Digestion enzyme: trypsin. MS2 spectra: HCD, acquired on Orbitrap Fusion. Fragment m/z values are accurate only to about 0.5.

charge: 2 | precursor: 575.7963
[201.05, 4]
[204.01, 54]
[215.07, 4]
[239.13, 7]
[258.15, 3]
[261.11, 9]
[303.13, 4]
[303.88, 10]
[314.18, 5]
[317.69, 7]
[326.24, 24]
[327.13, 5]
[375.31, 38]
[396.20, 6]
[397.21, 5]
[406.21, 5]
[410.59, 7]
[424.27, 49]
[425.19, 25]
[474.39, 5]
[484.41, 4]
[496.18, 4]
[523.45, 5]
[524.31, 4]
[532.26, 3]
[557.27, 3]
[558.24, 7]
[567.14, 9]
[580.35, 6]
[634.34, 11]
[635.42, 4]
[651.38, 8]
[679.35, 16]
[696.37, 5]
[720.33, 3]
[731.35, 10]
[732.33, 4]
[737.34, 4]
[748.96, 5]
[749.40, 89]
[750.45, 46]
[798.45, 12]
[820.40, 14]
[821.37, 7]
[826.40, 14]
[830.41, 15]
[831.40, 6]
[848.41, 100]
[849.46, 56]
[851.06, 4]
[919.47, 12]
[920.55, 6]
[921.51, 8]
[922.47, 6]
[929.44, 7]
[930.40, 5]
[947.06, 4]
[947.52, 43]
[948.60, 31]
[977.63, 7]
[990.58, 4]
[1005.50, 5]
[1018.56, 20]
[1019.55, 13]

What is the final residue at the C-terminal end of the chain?
N (asparagine).

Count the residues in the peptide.
Its length is 11 residues.

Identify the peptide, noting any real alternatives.
  HTGQPLDVVAN (near certain)

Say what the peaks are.
y2 204.01, y3 303.13, b2 239.13, b4 424.27, b5++ 261.11, b6 634.34, b7 749.40, b7++ 375.31, b8 848.41, b9 947.52, b10 1018.56, b4-H2O 406.21, b7-H2O 731.35, b8-H2O 830.41, b9-H2O 929.44, a4 396.20, a9 919.47, a10 990.58, prec-H2O++ 567.14, b6 iso1 635.42, b7 iso1 750.45, b8 iso1 849.46, b9 iso1 948.60, b10 iso1 1019.55

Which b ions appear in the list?
b2, b4, b5, b6, b7, b8, b9 and b10.

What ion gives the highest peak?
m/z 848.41 is due to b8, that is, the first 8 residues (HTGQPLDV), charge 1+.

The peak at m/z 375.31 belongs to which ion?
The annotation at m/z 375.31 is b7++, which stands for the first 7 residues (HTGQPLD), charge 2+.